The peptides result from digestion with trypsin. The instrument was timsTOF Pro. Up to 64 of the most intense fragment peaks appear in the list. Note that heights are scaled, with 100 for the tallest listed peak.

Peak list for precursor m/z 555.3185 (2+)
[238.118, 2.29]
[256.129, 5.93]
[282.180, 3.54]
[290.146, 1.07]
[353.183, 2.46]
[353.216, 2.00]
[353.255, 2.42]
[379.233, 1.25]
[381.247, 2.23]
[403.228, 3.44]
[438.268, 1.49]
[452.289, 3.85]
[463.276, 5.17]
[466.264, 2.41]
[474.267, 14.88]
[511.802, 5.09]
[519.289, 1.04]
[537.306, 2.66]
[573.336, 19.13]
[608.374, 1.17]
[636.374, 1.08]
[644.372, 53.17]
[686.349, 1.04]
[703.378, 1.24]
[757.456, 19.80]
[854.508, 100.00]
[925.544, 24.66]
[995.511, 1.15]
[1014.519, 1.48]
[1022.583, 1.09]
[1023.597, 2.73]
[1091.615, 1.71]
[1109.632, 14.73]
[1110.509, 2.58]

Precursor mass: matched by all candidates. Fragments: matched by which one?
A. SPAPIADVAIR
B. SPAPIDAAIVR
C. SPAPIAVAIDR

Candidate C, SPAPIAVAIDR. Number of matched b and y ions: 13 for A, 11 for B and 16 for C.

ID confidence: confident
What each peak is: b3-18 238.118 | b3 256.129 | int(API) 282.180 | y2 290.146 | b4 353.183 | int(APIA) 353.216 | y7(2+) 379.233 | int(PIAV) 381.247 | y3 403.228 | a5 438.268 | int(PIAVA) 452.289 | y9(2+) 463.276 | b5 466.264 | y4 474.267 | y10(2+) 511.802 | b6-18 519.289 | b6 537.306 | y5 573.336 | a7 608.374 | b7 636.374 | y6 644.372 | y7 757.456 | y8 854.508 | y9 925.544 | precursor 1109.632